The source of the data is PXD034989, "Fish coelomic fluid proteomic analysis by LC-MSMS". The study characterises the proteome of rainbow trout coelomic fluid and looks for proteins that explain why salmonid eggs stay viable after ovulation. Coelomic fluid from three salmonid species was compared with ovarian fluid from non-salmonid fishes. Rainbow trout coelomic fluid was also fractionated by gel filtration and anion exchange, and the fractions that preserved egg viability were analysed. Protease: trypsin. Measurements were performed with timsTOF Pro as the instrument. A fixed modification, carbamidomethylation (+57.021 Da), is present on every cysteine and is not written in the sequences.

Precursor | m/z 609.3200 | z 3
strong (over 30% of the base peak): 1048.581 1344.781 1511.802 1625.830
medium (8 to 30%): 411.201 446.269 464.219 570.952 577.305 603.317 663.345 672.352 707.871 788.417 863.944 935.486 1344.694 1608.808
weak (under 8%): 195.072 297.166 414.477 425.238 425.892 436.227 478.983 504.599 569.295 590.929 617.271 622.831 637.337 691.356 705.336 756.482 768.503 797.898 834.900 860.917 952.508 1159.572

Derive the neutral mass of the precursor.
The calculation (m/z − 1.00728) × 3 returns 1824.938 Da.

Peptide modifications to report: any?
No reportable modification.

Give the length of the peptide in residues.
Length: 17 residues.

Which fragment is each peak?
y4 at 446.269 | y7 +DLN at 788.417 | y8 +F at 935.486 | y9 +L at 1048.581 | y12++ +TGH at 672.352 | y13++ +A at 707.871 | y14 +P at 1511.802 | y14+++ at 504.599 | y15 +N at 1625.830 | y16++ +T at 863.944 | y12-H2O++ at 663.345 | y15-NH3 at 1608.808 | p-H2O+++ at 603.317 | internal PATGH at 464.219 | internal PATGHL at 577.305

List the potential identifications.
VTNPATGHLFDLNALSR [secure]